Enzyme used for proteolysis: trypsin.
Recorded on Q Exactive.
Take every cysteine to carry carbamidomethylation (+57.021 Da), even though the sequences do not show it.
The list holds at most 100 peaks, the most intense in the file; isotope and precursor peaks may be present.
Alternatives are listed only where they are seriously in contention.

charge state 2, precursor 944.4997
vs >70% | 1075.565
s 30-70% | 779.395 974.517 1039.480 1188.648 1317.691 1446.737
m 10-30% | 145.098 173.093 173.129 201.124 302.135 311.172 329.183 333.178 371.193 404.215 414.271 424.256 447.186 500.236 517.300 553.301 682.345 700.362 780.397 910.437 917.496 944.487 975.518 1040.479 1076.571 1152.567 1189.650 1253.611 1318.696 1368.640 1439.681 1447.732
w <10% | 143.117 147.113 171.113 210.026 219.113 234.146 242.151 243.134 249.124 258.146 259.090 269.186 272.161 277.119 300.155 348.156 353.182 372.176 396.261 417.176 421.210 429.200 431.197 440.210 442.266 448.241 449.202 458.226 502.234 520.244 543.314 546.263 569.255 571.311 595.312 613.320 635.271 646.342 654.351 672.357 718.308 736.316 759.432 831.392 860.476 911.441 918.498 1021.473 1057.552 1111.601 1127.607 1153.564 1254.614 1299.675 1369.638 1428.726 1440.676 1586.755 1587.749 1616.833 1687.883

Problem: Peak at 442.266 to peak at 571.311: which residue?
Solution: Observed 129.045, residue mass 129.043, matched to glutamate (E).

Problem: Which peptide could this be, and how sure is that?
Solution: SIAGLEEITGGTLEIAGEK, 99%

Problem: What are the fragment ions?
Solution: {"143.12": "int GL-CO", "147.11": "y1+", "171.11": "int GL", "173.13": "a2+", "201.12": "b2+", "242.15": "int IAG", "243.13": "int LE", "258.15": "y2-H2O+", "272.16": "b3+", "300.16": "int GLE", "311.17": "b4-H2O+", "329.18": "b4+", "333.18": "y3+", "371.19": "int AGLE", "372.18": "int LEE", "404.22": "y4+", "414.27": "a5+", "424.26": "b5-H2O+", "429.20": "int GLEE", "442.27": "b5+", "517.30": "y5+", "543.31": "a6+", "553.30": "b6-H2O+", "571.31": "b6+", "646.34": "y6+", "682.35": "b7-H2O+", "759.43": "y7+", "860.48": "y8+", "917.50": "y9+", "918.50": "y9+ isotope", "974.52": "y10+", "975.52": "y10+ isotope", "1057.55": "y11-H2O+", "1075.57": "y11+", "1076.57": "y11+ isotope", "1188.65": "y12+", "1189.65": "y12+ isotope", "1299.68": "y13-H2O+", "1317.69": "y13+", "1318.70": "y13+ isotope", "1428.73": "y14-H2O+", "1446.74": "y14+", "1447.73": "y14+ isotope", "1616.83": "y16+", "1687.88": "y17+"}
Another precursor seems to contribute: TAEFADTIEMPSFDVSK (2+), giving b2+ 173.09, y2+ 234.15, b3+ 302.14, y4+ 448.24, b4+ 449.20, b5+ 520.24, y5+ 595.31, b6+ 635.27, b7+ 736.32, y7+ 779.40, y8+ 910.44, y9+ 1039.48, y10+ 1152.57, y11+ 1253.61, y12+ 1368.64, y13+ 1439.68, y14+ 1586.76